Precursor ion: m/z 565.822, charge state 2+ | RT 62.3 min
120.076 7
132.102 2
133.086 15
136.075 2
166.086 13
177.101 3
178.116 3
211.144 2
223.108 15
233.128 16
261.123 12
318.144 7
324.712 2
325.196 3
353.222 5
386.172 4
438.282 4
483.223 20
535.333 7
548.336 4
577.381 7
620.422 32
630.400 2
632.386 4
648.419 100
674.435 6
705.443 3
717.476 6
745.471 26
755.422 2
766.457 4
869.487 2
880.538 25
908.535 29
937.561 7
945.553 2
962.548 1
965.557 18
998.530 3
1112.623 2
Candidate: APRLPLPYGF - high, 99%
Mods: none | Chemical formula: C56H83N13O12 | Bonds covered: 8 of 9 | Organism: Homo sapiens | Measured neutral mass: 1129.629 Da
Fragment assignments: 136.08 -> immonium Y | 166.09 -> y1+ | 211.14 -> int(LP) | 223.11 -> y2+ | 233.13 -> int(PY-CO) | 261.12 -> int(PY) | 318.14 -> int(PYG) | 324.71 -> b6++ | 325.20 -> b3+ | 386.17 -> y3+ | 438.28 -> b4+ | 483.22 -> y4+ | 535.33 -> b5+ | 577.38 -> int(PRLPL) | 620.42 -> a6+ | 648.42 -> b6+ | 674.44 -> int(PRLPLP) | 717.48 -> a7+ | 745.47 -> b7+ | 880.54 -> a8+ | 908.54 -> b8+ | 937.56 -> a9+ | 962.55 -> y8+ | 965.56 -> b9+

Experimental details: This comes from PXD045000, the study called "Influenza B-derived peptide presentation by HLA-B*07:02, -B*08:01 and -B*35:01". Material from Homo sapiens was analysed. Conditions of this sample: strain: C1R.B*07:02; material: B-lymphoblastoid cells; genotype: transfected with HLA-B*07:02; treatment: uninfected; extract: HLA class I peptides immunopurified with W6/32 antibody; fraction: pool 3. The spectra come from peptides that were not subjected to protease digestion. Instrument used: Q Exactive.